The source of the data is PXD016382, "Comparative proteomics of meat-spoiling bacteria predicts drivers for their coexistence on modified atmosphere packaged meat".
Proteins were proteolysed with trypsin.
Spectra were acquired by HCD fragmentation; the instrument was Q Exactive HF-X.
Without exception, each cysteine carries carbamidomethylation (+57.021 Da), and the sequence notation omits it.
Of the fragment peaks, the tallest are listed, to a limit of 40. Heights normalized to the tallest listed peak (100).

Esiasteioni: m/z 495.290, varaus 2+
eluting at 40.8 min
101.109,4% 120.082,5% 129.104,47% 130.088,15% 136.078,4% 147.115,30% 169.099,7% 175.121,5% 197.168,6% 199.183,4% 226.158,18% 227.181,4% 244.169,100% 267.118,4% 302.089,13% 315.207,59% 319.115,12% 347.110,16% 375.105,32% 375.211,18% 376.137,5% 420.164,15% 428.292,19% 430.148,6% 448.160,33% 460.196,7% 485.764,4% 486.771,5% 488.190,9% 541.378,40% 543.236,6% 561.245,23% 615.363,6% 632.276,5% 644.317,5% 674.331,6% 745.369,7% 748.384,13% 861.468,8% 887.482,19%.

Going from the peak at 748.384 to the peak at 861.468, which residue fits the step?
A difference of 113.084 is observed; it matches leucine or isoleucine (L/I), residue mass 113.084.

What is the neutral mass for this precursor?
988.565 Da, found by subtracting 1.00728 from the m/z and multiplying the difference by 2.

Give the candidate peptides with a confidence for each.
{"KIEMLPMK": "fairly confident"}

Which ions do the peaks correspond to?
101.109 [a1], 129.104 [y1-H2O], 130.088 [y1-NH3], 147.115 [y1], 375.211 [y3], 486.771 [precursor-NH3++], 615.363 [b5], 748.384 [y6], 861.468 [y7]

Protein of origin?
Cys-tRNA(Pro)/Cys-tRNA(Cys) deacylase (ybaK, A0AAW9K1J4, Carnobacterium maltaromaticum), residues 87 to 94.